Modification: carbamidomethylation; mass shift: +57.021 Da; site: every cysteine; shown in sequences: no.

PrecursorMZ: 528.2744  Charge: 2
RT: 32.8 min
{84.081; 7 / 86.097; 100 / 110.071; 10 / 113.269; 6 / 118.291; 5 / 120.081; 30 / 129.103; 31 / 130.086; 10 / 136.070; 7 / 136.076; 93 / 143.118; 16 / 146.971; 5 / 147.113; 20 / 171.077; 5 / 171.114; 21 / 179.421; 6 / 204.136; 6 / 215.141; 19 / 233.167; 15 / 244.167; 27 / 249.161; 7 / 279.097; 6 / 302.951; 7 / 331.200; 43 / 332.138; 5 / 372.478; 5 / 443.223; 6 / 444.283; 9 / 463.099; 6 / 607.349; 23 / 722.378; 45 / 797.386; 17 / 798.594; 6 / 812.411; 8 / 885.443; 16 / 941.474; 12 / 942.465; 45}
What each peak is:
147.11 → y1 +K
244.17 → y2 +P
331.20 → y3 +S
444.28 → y4 +I
607.35 → y5 +Y
722.38 → y6 +N[Deamidated]
885.44 → y7 +Y
443.22 → y7++
942.47 → y8 +G
171.11 → b2 +LG
129.10 → y1-H2O
130.09 → y1-NH3
143.12 → a2
279.10 → internal YN[Deamidated]
84.08 → Imm-K-NH3
86.10 → Imm-L/I
136.08 → Imm-Y
Assignment: LGYN[Deamidated]YISPK - confident, 99%
Elemental formula: C50H74N10O15
Calculated monoisotopic mass: 1054.5335 Da
Precursor error: +0.7 ppm
Share of listed intensity explained: 73%
Species: Prevotella intermedia
Neutral mass: 1054.534 Da
Stretches of unproven order: none

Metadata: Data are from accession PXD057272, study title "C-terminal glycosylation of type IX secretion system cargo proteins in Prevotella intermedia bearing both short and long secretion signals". The sample was obtained from Prevotella intermedia ATCC 25611 = DSM 20706. Proteolytic enzyme: trypsin. Data were collected on Orbitrap Fusion Lumos.